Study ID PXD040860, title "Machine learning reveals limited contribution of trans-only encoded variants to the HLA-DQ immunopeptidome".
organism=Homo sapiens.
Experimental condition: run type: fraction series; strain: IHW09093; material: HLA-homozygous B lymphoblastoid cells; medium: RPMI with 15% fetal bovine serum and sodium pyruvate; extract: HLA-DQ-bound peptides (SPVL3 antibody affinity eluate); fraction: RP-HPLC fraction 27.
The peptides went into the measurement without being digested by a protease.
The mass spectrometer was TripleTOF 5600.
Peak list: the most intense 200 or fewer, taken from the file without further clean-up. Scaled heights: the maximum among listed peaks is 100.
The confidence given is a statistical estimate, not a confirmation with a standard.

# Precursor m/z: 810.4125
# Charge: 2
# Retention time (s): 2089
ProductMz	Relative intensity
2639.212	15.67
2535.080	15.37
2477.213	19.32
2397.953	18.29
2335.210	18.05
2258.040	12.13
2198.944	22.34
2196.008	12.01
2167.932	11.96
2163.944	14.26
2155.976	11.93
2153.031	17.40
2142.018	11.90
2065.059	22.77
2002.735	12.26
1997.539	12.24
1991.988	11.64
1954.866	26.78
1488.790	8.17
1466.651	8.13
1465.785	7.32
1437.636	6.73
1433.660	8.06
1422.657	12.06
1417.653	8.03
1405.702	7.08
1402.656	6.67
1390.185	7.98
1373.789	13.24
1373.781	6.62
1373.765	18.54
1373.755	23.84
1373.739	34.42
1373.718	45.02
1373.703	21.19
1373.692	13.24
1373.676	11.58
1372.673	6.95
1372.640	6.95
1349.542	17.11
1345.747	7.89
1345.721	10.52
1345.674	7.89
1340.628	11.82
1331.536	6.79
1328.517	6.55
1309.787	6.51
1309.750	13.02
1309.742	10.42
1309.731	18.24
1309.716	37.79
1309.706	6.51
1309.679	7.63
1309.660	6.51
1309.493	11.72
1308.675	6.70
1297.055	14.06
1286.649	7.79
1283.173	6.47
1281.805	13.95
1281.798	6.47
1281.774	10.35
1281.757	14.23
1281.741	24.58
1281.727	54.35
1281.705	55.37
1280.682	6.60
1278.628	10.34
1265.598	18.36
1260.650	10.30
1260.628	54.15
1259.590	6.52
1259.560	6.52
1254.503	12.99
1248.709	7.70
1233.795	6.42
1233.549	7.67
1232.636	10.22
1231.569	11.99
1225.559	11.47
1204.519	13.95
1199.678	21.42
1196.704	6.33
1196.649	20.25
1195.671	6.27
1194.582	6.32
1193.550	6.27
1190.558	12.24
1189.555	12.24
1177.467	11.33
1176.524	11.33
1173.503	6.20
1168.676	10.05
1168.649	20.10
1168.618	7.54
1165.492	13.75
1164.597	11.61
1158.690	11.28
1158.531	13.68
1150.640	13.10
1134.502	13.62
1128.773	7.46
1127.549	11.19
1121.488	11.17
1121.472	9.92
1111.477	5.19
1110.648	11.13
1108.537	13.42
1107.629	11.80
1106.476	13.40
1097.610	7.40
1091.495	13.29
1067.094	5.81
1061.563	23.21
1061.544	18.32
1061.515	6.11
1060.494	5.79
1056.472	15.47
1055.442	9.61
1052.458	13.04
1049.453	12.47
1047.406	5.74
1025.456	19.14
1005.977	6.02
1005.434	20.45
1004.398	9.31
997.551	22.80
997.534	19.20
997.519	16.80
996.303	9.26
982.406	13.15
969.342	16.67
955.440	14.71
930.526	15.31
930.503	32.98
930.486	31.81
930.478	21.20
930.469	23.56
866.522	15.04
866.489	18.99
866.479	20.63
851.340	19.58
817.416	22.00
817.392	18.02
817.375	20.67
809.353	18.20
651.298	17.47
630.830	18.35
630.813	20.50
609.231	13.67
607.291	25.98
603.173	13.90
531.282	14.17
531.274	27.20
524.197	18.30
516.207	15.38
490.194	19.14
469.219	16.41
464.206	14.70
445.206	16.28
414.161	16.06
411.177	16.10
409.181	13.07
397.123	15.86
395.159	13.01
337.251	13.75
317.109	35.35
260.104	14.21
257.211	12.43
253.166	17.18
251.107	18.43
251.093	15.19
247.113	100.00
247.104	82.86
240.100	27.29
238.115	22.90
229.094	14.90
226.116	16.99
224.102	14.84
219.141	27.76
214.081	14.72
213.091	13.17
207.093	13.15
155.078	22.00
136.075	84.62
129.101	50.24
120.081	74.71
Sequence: MRM(+15.99)ATPLLMQALPM
Conf.: uncertain
Runners-up: M(+15.99)RMATPLLMQALPM (uncertain)
Too few site-determining ions to place the modification firmly.
Taxon: Homo sapiens; Measured neutral mass: 1618.810 Da
Labelled peaks (top candidate):
mz,ion
247.113,y2
1488.790,y13
607.291,b5
817.416,b7
930.486,b8
1061.544,b9
531.274,b9^2
1189.555,b10
1260.628,b11
630.813,b11^2
1373.703,b12
1097.610,y10-17
1168.649,y11-17
866.489,b8-64
997.534,b9-64
1196.649,b11-64
1309.716,b12-64
1232.636,a11
1345.721,a12
1190.558,b10 isotope